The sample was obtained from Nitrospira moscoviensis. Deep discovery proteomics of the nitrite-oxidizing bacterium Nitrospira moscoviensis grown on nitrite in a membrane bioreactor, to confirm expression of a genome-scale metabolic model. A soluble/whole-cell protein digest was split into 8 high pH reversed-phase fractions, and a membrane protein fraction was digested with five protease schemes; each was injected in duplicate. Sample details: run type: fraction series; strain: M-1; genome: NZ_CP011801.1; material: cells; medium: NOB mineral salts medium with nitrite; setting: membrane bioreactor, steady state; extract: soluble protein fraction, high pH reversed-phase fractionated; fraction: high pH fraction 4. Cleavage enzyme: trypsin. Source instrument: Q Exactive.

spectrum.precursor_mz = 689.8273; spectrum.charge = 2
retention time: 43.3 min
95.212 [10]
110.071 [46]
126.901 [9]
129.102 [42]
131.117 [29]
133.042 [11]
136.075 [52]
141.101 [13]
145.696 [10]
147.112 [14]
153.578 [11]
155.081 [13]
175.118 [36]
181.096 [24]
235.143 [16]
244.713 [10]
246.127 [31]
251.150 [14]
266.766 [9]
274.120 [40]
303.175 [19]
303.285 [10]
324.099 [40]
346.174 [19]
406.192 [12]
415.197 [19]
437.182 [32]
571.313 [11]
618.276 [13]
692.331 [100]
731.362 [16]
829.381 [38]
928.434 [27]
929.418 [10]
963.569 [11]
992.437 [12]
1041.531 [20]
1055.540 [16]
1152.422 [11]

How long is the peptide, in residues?
Its length is 11 residues.

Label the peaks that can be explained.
{"y1+": 175.12, "y3+": 303.18, "y6+": 692.33, "y7+": 829.38, "y7++": 415.20, "b2+": 324.10, "b3+": 437.18, "y7-H2O++": 406.19, "b7-H2O+": 929.42, "int C[Carbamidomethyl]L-CO": 246.13, "int LH": 251.15, "int C[Carbamidomethyl]L": 274.12, "immonium H": 110.07, "immonium C(cam)": 133.04, "immonium Y": 136.08}

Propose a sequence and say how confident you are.
YC[Carbamidomethyl]LLHPYEGAR (0.99)

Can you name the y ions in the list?
y1, y3, y6 and y7.